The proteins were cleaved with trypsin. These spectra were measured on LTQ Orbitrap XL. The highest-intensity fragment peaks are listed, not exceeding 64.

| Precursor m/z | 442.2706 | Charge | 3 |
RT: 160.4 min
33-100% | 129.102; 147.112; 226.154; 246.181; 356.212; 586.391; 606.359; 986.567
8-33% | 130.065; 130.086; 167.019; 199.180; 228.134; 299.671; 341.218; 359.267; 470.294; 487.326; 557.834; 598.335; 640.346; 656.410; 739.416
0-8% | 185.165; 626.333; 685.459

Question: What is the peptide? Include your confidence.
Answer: {"LPKDWVVQIVK": "near certain, 99%"}

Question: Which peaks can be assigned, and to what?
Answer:
  147.11 y1
  246.18 y2
  359.27 y3
  487.33 y4
  586.39 y5
  685.46 y6
  986.57 y8
  557.83 y9++
  606.36 y10++
  640.35 b5
  739.42 b6
  129.10 y1-H2O
  130.09 y1-NH3
  470.29 y4-NH3
  226.15 int(PK)
  228.13 int(VQ)
  341.22 int(VQI)
  626.33 int(PKDWV)

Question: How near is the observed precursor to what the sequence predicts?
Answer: From the calculated m/z, 442.2711, an error of -1.1 ppm follows.

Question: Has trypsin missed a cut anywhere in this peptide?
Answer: n = 1; after K3.

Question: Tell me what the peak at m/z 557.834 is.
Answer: The annotation at m/z 557.834 is y9++, which stands for the last 9 residues (KDWVVQIVK), charge 2+.

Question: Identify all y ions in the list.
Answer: y1, y2, y3, y4, y5, y6, y8, y9 and y10.